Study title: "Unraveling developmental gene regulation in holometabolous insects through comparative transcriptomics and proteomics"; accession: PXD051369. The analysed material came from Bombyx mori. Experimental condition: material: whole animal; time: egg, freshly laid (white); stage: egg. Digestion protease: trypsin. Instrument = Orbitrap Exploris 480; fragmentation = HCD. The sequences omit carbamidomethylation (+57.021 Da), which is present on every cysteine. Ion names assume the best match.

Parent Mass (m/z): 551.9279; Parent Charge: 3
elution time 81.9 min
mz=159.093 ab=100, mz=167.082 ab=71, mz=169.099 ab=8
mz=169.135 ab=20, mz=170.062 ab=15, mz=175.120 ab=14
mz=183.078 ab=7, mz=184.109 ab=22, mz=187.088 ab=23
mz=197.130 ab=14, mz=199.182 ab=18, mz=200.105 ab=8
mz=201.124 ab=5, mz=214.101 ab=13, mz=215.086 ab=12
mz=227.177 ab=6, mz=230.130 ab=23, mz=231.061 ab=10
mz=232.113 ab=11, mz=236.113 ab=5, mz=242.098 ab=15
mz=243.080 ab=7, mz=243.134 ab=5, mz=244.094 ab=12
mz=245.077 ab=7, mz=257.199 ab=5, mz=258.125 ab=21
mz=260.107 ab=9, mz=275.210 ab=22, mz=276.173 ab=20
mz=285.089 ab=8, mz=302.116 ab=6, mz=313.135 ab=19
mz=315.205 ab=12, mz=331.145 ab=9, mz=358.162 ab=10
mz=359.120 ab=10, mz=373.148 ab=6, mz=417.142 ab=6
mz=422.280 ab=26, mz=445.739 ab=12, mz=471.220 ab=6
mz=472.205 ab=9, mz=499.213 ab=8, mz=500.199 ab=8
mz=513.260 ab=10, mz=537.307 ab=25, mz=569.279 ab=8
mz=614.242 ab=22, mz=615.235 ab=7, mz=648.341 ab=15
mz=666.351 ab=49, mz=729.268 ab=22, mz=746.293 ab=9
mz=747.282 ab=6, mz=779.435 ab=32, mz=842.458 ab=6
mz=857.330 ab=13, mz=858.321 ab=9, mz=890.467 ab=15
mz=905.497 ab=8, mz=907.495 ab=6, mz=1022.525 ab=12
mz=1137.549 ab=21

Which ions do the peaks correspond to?
- y2, 275.210
- y3, 422.280
- y4, 537.307
- y5, 666.351
- y6, 779.435
- y7, 907.495
- y8, 1022.525
- y9, 1137.549
- y9++, 569.279
- b2, 260.107
- b3, 331.145
- b6, 747.282
- y2-H2O, 257.199
- y5-H2O, 648.341
- y7-NH3, 890.467
- y7-NH3++, 445.739
- b2-H2O, 242.098
- b2-NH3, 243.080
- b3-H2O, 313.135
- b4-H2O, 499.213
- b4-NH3, 500.199
- b5-H2O, 614.242
- b6-H2O, 729.268
- b7-H2O, 857.330
- b7-NH3, 858.321
- a2, 232.113
- int AW-CO, 230.130
- int DD, 231.061
- int LE, 243.134
- int DQ, 244.094
- int ED, 245.077
- int AW, 258.125
- int FK, 276.173
- int WD, 302.116
- int LED, 358.162
- int DDQ, 359.120
- int WDD, 417.142
- int DDQL, 472.205
- imm. W, 159.093

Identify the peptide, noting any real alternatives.
QMAWDDQLEDFKK
How sure: 0.99

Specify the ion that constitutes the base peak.
m/z 159.093 represents imm. W, namely the immonium ion of tryptophan.

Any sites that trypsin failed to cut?
n = 1; after K12.

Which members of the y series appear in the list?
y2, y3, y4, y5, y6, y7, y8 and y9.

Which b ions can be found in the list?
b2, b3 and b6.